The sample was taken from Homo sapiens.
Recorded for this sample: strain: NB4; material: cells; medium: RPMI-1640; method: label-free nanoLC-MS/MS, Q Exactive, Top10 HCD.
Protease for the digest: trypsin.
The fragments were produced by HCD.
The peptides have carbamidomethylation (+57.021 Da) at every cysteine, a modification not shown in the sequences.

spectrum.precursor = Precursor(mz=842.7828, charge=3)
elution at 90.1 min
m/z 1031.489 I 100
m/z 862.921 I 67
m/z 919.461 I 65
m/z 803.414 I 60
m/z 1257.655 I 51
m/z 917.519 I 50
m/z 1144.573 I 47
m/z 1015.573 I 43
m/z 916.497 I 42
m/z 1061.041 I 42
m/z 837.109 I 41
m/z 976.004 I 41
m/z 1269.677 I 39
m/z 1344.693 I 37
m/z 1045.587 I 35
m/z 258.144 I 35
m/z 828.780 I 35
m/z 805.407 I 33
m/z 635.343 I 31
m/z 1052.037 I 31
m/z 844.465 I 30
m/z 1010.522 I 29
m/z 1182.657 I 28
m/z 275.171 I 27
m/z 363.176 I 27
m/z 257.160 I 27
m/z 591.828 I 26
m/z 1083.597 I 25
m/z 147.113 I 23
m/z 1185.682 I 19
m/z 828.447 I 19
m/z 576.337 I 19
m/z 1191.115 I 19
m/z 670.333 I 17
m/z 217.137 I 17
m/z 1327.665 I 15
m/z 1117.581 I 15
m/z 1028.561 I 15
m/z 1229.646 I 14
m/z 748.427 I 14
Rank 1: [Carbamyl]-YRPQTLNDLISHQDILSTIQK (confidence 0.99)
Mods: carbamylation on the N-terminus | Mass error: +1.1 ppm | Cleavages seen: 12 of 20 | From protein: Replication factor C subunit 5 (RFC5, P40937) | Protein positions: 26-46 | Protein's organism: Homo sapiens | Measured neutral mass: 2525.327 Da
Marked peaks:
ion	m/z
y(1)	147.113
y(2)-H2O	257.160
y(2)-NH3	258.144
y(2)	275.171
b(2)	363.176
y(5)	576.337
y(10)^2	591.828
y(11)^2	635.343
y(13)^2	748.427
b(13)^2	805.407
precursor-NH3^3	837.109
b(14)^2	862.921
b(15)^2	919.461
b(16)^2	976.004
b(17)-H2O^2	1010.522
y(9)-NH3	1028.561
b(8)	1031.489
y(9)	1045.587
b(18)-H2O^2	1061.041
b(19)-H2O^2	1117.581
b(9)	1144.573
b(10)	1257.655
y(11)	1269.677
b(11)-NH3	1327.665
b(11)	1344.693